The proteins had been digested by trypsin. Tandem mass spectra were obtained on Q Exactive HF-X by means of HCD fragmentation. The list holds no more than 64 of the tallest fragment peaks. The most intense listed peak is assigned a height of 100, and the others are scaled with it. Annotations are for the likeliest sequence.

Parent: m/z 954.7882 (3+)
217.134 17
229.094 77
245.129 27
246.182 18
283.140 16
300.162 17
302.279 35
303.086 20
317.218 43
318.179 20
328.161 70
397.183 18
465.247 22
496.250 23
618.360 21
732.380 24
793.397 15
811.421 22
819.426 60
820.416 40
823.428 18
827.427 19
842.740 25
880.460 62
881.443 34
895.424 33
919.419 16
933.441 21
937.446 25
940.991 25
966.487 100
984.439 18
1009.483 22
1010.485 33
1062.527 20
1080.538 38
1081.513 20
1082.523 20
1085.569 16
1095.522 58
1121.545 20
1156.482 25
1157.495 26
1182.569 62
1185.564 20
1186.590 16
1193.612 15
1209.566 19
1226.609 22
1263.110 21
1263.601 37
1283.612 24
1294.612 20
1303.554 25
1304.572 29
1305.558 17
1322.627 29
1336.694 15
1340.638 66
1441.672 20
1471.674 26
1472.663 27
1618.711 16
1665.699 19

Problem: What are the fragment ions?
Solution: 229.094 b(3); 246.182 y(2); 317.218 y(3); 328.161 b(4); 732.380 y(7); 819.426 y(8); 827.427 b(9); 966.487 y(9); 1095.522 y(10); 1182.569 y(11); 1226.609 b(14)-18; 1283.612 y(12); 1322.627 y(13)-18; 1340.638 y(13); 1471.674 y(14)

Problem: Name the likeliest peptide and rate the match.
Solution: NGGVLSVAEGATSTFMGTSEFSDNSVAVK
Estimated probability: 99%
Also possible: none

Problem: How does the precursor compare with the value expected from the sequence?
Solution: Expected m/z 954.7869; deviation +1.3 ppm.

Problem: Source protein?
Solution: Asn/thr-rich large protein family protein (Esi_0024_0055, D8LJ44), residues 101 to 129.